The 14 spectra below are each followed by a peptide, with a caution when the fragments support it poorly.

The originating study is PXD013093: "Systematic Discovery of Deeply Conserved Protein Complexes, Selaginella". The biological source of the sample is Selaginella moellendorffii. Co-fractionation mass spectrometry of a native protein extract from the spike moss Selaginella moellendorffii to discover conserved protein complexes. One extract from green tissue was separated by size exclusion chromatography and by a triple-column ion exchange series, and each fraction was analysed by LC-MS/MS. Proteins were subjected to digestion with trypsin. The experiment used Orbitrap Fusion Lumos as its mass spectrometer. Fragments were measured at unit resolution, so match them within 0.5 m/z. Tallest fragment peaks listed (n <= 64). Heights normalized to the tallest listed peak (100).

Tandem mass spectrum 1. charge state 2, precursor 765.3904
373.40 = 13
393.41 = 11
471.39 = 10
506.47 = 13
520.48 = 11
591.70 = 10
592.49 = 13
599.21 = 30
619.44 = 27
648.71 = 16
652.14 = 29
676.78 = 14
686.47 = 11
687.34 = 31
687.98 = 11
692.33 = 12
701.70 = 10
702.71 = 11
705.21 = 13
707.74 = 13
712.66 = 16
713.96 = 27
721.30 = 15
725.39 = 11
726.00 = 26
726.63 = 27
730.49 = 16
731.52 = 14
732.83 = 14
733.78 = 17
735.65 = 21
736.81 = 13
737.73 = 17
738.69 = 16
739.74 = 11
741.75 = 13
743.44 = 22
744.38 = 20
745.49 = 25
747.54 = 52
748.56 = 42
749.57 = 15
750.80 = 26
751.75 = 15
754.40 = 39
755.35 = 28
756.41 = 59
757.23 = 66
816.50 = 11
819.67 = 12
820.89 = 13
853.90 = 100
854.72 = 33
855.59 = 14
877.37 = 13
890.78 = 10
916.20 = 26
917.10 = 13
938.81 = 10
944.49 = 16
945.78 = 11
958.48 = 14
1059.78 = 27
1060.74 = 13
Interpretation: FSVHDQDQIAITR (0.99)
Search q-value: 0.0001 | Organism: Selaginella moellendorffii
What each peak is: precursor-NH3^2 = 757.23, precursor-H2O^2 = 756.41, y8 = 944.49, y7 = 816.50, b4 = 471.39

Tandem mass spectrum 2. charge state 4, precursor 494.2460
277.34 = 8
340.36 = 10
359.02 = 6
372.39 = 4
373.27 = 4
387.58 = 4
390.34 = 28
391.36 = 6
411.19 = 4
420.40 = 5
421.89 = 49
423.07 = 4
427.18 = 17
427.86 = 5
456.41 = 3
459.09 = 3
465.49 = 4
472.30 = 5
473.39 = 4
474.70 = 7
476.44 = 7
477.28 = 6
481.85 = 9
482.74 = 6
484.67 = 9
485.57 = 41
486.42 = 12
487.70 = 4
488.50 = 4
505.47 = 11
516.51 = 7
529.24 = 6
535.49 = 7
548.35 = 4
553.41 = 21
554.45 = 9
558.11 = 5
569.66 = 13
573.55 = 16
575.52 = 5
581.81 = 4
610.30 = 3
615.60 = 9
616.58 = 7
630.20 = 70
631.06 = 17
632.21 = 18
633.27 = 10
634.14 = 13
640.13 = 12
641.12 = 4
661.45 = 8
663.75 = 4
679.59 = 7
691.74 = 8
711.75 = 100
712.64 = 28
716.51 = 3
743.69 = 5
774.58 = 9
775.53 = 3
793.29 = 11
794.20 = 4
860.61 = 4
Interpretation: SYGHVPQPHAAIYYSQR (0.99)
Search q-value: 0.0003
What each peak is: b13^2 = 711.75, b12^2 = 630.20, y3 = 390.34, y4 = 553.41, b4-H2O = 427.18, b11^2 = 573.55, b14^2 = 793.29, y4 M+1 = 554.45, y4^2 = 277.34, y3 M+1 = 391.36

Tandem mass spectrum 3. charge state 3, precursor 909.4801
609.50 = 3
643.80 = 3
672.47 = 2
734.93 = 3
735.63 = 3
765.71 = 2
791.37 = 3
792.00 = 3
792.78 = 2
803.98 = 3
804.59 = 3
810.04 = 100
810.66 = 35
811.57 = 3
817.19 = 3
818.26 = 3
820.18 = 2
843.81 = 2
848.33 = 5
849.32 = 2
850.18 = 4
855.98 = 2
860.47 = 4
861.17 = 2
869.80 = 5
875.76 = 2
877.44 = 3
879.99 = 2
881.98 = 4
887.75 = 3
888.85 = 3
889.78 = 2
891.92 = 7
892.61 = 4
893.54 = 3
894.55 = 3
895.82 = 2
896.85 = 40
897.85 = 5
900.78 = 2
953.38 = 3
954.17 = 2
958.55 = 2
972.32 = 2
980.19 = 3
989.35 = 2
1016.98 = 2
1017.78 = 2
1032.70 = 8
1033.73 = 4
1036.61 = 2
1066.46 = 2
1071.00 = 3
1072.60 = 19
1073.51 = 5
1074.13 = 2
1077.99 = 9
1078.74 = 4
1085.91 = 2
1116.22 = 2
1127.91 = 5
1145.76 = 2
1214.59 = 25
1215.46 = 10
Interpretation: EDVLDTDEPLDLLLLPGLAFDLSGR (0.60)
What each peak is: b16^2 = 896.85, a11 = 1214.59, y20^2 = 1077.99, y10 = 1032.70, y10 M+1 = 1033.73, y8-H2O = 860.47

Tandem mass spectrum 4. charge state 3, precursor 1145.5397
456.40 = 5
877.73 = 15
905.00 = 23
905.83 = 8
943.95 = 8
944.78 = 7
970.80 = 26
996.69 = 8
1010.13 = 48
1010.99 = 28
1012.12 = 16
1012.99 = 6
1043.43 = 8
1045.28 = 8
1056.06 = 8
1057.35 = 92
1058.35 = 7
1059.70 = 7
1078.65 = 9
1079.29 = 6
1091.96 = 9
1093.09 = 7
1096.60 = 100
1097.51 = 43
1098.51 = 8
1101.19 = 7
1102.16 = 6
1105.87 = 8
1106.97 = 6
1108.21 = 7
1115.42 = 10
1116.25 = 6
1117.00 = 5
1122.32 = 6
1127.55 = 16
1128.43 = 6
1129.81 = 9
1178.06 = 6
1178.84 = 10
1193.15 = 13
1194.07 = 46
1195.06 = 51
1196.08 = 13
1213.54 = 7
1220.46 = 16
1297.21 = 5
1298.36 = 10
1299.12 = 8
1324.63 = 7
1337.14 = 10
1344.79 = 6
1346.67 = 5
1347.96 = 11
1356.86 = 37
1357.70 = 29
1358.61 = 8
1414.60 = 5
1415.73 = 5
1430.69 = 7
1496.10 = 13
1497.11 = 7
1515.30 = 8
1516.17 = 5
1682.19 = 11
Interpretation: VGEGADVIVGVLDTGIWPESASFSDDGMSSPPSR (0.60)
What each peak is: b24^2 = 1194.07, y18^2 = 970.80, y23^2 = 1220.46, y17^2 = 877.73, y26^2 = 1347.96, y25^2 = 1298.36, b11 = 996.69, y21^2 = 1105.87, y4 = 456.40

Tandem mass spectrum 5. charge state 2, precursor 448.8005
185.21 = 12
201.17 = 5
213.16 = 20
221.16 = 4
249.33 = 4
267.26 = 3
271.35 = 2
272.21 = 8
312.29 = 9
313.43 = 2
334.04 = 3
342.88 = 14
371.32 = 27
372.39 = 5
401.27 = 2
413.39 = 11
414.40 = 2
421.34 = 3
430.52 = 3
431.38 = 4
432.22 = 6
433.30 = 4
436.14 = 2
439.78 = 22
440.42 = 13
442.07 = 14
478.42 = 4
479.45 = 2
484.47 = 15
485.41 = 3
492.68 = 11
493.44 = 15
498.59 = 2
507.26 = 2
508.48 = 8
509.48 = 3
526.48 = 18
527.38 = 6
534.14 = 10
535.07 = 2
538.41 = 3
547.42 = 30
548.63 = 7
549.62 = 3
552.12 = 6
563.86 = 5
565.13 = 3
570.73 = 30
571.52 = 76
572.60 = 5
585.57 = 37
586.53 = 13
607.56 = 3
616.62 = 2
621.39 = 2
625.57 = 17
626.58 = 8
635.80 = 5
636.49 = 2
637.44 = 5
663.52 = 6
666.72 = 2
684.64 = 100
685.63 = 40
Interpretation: LVVTLVPR (0.50) or IVVTLVPR (0.50)
What each peak is for the first candidate: y6 = 684.64, y6 M+1 = 685.63, y5 = 585.57, y3 = 371.32, precursor-H2O^2 = 439.78, b2 = 213.16, b5 = 526.48, b6 = 625.57, y4 = 484.47, y6^2 = 342.88, y5 M+1 = 586.53, a2 = 185.21, b4 = 413.39, b3 = 312.29, b5-H2O = 508.48, b6 M+1 = 626.58, y2 = 272.21, b5 M+1 = 527.38, y3 M+1 = 372.39, y4 M+1 = 485.41, b5-H2O M+1 = 509.48, b6-H2O = 607.56, b4 M+1 = 414.40

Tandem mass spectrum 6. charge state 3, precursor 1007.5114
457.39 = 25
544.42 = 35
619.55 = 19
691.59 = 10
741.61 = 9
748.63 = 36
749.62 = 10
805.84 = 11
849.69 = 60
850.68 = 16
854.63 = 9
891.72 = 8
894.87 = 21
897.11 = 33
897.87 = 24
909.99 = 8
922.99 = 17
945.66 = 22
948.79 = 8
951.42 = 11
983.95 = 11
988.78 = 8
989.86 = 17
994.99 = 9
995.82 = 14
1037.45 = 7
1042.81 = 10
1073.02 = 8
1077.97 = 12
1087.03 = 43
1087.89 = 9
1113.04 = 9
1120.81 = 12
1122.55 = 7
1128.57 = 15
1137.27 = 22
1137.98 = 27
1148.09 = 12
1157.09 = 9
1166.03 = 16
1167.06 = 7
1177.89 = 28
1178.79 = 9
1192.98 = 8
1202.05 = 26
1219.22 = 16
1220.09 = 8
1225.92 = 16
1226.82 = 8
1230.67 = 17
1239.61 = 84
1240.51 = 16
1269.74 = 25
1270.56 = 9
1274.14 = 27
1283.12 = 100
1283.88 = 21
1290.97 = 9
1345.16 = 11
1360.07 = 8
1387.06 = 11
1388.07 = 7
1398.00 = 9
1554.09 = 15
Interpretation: KFPFVPGLEGMGVIEELGDGVTGFSPGQR (0.90)
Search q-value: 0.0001
What each peak is: b25^2 = 1283.12, b24^2 = 1239.61, y8 = 849.69, b21^2 = 1087.03, y7 = 748.63, y5 = 544.42, y12 = 1177.89, y24^2 = 1202.05, y4 = 457.39, b22^2 = 1137.27, b5 = 619.55, y8 M+1 = 850.68, b23^2 = 1166.03, y11 = 1120.81, b21-H2O^2 = 1077.97, b18^2 = 951.42, y6 = 691.59, y7 M+1 = 749.62, y12 M+1 = 1178.79, y13 = 1290.97, b27^2 or b13 = 1360.07, y9 = 948.79, y10-NH3 = 988.78, b20^2 = 1037.45

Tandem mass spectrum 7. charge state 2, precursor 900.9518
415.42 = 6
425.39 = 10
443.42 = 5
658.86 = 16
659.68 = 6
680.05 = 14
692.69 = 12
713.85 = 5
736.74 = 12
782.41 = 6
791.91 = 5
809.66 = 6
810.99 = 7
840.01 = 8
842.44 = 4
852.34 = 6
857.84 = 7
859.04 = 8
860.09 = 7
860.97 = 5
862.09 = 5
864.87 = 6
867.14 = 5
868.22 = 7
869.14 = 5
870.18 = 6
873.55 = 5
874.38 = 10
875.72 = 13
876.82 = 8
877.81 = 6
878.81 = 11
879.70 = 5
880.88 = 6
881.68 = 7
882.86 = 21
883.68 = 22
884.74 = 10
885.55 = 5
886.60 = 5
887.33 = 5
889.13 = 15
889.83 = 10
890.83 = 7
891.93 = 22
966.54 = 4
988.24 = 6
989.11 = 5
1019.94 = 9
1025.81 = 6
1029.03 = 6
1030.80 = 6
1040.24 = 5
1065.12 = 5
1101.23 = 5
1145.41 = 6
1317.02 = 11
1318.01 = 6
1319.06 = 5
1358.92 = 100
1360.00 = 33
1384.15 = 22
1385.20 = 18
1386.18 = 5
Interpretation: GGSGAIPEIQDSGSELVGK (0.90)
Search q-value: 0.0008 | Organism: Selaginella moellendorffii
What each peak is: y13 = 1358.92, y13 M+1 = 1360.00, y13^2 = 680.05, y14^2 = 736.74, b6-H2O = 425.39, y10 = 1019.94, a6 = 415.42, b11 = 1025.81, b6 = 443.42

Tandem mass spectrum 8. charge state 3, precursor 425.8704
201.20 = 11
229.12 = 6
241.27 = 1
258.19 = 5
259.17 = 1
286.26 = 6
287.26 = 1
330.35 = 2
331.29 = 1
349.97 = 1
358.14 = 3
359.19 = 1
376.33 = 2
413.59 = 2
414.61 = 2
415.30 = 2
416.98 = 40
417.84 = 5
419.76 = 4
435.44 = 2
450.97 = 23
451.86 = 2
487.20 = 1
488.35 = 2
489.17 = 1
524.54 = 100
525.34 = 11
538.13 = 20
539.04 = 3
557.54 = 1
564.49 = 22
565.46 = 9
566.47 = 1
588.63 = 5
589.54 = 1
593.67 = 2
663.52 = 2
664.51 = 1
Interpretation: DLFGELDSSHR (0.80)
What each peak is: y9^2 = 524.54, y8^2 = 450.97, a2 or y5^3 = 201.20, b2 = 229.12

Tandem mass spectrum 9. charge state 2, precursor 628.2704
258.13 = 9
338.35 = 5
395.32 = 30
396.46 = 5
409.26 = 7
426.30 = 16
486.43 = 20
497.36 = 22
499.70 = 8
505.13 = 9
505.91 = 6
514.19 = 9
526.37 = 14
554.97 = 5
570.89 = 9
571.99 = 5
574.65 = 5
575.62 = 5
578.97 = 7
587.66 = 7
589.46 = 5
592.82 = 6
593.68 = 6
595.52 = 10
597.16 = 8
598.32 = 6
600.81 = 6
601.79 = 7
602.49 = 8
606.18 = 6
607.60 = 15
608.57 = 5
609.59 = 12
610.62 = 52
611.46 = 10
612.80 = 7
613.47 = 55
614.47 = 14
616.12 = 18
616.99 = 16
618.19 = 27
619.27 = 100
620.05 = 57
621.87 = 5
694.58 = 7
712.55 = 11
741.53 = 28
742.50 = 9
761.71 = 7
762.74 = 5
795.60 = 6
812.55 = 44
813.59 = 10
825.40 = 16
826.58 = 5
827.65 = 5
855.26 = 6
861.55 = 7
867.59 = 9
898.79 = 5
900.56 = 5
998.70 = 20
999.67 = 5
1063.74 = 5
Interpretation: EQGEAQSMGYR (0.99)
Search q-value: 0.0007
What each peak is: precursor-H2O^2 = 619.27, y5 = 613.47, y7 = 812.55, y3 = 395.32, y6 = 741.53, b5-H2O = 497.36, y9 = 998.70, b4-H2O = 426.30, y4 = 526.37, y5 M+1 = 614.47, y7 M+1 = 813.59, y5-H2O = 595.52, y6 M+1 = 742.50, b2 = 258.13, b8 = 861.55, y7-NH3 = 795.60, y2 = 338.35, b9-H2O = 900.56, y9 M+1 = 999.67, y3 M+1 = 396.46

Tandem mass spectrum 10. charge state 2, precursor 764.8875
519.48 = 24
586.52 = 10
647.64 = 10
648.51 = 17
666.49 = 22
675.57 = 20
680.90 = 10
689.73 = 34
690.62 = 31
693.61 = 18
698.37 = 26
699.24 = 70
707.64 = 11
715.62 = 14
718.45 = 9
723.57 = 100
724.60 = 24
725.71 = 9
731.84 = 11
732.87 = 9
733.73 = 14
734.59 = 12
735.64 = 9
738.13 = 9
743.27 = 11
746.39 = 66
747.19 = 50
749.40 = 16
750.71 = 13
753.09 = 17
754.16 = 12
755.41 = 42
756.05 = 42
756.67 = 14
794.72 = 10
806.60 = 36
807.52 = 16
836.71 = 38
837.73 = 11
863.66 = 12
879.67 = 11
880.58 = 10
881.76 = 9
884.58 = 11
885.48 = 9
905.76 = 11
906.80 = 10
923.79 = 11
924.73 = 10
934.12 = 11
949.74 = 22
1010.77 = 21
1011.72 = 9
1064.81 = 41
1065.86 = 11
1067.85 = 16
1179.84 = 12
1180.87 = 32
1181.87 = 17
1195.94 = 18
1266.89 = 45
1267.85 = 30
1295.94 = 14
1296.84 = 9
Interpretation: VYAMDLLGFGLSDK (0.99)
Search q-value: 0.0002
What each peak is: y7 = 723.57, y12 = 1266.89, precursor-H2O^2 = 756.05, y10 = 1064.81, y8 = 836.71, b7 = 806.60, b11 = 1180.87, y7 M+1 = 724.60, y5 = 519.48, y6 = 666.49, y9 = 949.74, b9 = 1010.77, b6-H2O = 675.57, y11 = 1195.94, b6 = 693.61, b11 M+1 = 1181.87, b10 = 1067.85, b7 M+1 = 807.52, y13^2 = 715.62, b8 = 863.66, y10 M+1 = 1065.86, y8 M+1 = 837.73, b9 M+1 = 1011.72

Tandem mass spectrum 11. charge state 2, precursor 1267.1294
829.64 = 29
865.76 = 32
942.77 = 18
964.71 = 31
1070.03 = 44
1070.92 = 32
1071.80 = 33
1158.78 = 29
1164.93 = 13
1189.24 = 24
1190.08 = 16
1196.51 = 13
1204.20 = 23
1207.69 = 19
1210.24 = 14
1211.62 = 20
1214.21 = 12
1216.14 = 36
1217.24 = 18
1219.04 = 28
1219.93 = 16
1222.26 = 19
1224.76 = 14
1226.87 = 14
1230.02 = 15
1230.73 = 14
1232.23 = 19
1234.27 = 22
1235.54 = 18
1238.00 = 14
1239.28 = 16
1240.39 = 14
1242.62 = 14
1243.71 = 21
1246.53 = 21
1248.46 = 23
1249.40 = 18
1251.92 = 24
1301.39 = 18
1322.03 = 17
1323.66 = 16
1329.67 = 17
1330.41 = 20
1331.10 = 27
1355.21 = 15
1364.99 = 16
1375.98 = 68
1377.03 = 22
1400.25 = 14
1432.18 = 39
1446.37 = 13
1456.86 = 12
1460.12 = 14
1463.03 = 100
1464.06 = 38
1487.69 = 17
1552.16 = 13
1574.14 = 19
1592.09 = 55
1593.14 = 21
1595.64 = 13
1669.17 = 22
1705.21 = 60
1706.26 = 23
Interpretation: DVEVTDAVIESPNSIVFTQAENR (0.90)
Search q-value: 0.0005 | Organism: Selaginella moellendorffii
What each peak is: y13 = 1463.03, y12 = 1375.98, y15 = 1705.21, y14 = 1592.09, y13 M+1 = 1464.06, b10 = 1071.80, y7 = 865.76, y8 = 964.71, b8 = 829.64, b11 = 1158.78, y15 M+1 = 1706.26, b16 = 1669.17, y12 M+1 = 1377.03, y14 M+1 = 1593.14, b9 = 942.77, y10 = 1164.93, b14 = 1456.86

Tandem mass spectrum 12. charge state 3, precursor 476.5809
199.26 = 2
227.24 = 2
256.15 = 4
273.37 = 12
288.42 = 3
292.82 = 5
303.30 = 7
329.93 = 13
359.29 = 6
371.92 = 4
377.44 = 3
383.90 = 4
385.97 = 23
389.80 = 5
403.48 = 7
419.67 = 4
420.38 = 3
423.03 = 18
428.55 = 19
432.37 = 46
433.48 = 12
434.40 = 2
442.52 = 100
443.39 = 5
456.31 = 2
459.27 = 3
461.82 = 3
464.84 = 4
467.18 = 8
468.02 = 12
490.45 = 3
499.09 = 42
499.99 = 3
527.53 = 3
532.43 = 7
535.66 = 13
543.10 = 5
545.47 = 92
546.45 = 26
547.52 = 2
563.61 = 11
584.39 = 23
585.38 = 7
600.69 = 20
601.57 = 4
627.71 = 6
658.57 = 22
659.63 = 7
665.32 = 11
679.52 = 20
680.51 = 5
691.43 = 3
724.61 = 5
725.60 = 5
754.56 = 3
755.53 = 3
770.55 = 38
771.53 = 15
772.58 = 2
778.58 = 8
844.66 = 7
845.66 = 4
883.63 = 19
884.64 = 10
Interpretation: KDDPQWLIEQR (0.99)
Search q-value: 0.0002
What each peak is: b7^2 = 442.52, y4 = 545.47, y3 = 432.37, b8^2 = 499.09, b6 = 770.55, y4 M+1 = 546.45, b6^2 = 385.97, b5 = 584.39, y5 = 658.57, b7 = 883.63, y6^2 = 423.03, b6 M+1 = 771.53, y8^2 = 535.66, y5^2 = 329.93, y3 M+1 = 433.48, y4^2 = 273.37, b9^2 = 563.61, b7 M+1 = 884.64, y5 M+1 = 659.63, b5 M+1 = 585.38, y2 = 303.30, y6 = 844.66, b3 = 359.29, b5^2 = 292.82, y6 M+1 = 845.66, b2-NH3 = 227.24, b4 = 456.31

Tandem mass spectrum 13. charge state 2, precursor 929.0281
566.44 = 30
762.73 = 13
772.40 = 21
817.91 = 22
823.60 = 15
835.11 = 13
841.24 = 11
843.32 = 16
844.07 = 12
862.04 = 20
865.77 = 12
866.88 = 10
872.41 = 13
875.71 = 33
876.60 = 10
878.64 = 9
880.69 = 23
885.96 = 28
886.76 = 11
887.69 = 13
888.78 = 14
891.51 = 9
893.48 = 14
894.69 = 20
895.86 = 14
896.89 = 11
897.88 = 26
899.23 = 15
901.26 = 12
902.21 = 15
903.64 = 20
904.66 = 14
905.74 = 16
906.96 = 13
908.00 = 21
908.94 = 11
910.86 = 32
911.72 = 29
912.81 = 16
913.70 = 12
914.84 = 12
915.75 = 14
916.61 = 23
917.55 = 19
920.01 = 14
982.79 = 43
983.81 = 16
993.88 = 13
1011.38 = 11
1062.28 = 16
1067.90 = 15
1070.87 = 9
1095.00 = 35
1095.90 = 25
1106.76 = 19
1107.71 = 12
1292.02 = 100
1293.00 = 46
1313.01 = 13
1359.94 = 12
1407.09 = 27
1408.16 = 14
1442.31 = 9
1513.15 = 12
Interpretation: LSLHDPVLPLNIEAPTK (0.99)
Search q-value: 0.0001
What each peak is: y12 = 1292.02, y12 M+1 = 1293.00, y9 = 982.79, b8 = 875.71, b5 = 566.44, y13 = 1407.09, y9 M+1 = 983.81, b10-H2O = 1067.90, y13 M+1 = 1408.16, b7 = 762.73, b12 = 1313.01, b14 = 1513.15, b8 M+1 = 876.60

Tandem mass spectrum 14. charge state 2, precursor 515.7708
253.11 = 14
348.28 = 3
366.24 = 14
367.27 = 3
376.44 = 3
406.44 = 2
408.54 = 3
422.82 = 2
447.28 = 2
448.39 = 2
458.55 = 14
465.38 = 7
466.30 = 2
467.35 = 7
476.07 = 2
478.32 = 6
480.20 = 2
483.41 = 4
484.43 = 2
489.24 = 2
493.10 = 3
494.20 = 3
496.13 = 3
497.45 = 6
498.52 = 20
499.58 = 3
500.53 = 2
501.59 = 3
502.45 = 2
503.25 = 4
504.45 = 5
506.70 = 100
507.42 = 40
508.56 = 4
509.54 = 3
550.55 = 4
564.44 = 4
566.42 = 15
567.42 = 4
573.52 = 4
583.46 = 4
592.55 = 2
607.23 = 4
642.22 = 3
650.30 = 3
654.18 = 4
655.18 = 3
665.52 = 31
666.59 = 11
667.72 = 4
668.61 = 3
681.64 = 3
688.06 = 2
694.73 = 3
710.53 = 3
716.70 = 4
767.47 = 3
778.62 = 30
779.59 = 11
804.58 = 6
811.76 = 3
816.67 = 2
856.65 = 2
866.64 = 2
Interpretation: DHLVVYER (0.99)
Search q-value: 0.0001
What each peak is: precursor-H2O^2 = 506.70, y5 = 665.52, y6 = 778.62, y4 = 566.42, b3 = 366.24, b2 = 253.11, y7^2 = 458.55, y5 M+1 = 666.59, y6 M+1 = 779.59, y3 = 467.35, b4 = 465.38, b5 = 564.44, y4 M+1 = 567.42, b3 M+1 = 367.27, b3-H2O = 348.28, b4 M+1 = 466.30, b7 = 856.65